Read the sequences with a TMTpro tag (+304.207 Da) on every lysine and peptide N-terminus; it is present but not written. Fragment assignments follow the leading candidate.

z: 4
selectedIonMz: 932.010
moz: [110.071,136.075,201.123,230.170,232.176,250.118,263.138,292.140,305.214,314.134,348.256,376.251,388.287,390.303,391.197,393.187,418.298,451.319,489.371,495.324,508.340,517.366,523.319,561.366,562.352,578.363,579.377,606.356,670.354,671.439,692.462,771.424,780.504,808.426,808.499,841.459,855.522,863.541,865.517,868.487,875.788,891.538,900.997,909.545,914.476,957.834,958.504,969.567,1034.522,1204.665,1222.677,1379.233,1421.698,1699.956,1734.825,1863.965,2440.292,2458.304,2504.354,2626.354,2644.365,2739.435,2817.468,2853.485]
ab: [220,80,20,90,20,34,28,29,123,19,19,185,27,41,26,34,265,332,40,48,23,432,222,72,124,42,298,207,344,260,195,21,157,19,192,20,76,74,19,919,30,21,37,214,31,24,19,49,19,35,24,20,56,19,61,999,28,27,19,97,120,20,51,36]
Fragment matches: {"451.319": "y1", "579.377": "y2", "692.462": "y3", "855.522": "y4", "969.567": "y5", "418.298": "b1", "517.366": "b2", "671.439": "b4", "808.499": "b5", "909.545": "b6", "1222.677": "b9", "561.366": "y2-H2O", "562.352": "y2-NH3", "891.538": "b6-H2O", "1204.665": "b9-H2O", "1699.956": "b13-NH3", "2440.292": "b20-NH3", "2626.354": "b22-NH3", "2739.435": "b23-NH3", "2853.485": "b24-NH3", "390.303": "a1", "489.371": "a2", "780.504": "a5", "201.123": "int LS", "292.140": "int PGH", "314.134": "int PSE", "391.197": "int LNY", "393.187": "int PGHT", "110.071": "immonium H", "136.075": "immonium Y", "305.214": "whole tag"}
Peptide: LVPGHTPSEPQLRPEGQLSEADLNYLQK
Confidence: 0.90
Share of listed intensity explained: 48% | Backbone bonds with an ion: 11 of 27 | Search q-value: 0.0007 | Source protein: Hyaluronidase-2 (Hyal2, O35632) | Location: 396-423 | Protein's organism: Mus musculus | Neutral mass: 3724.011 Da

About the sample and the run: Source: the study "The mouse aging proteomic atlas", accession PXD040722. Organism: Mus musculus. Sample details: strain: C57BL/6J; genotype: wild type; mixed in run: ages 6, 15, 24 and 30 months. Proteins were subjected to digestion with trypsin. Instrument for these spectra: Orbitrap Fusion Lumos.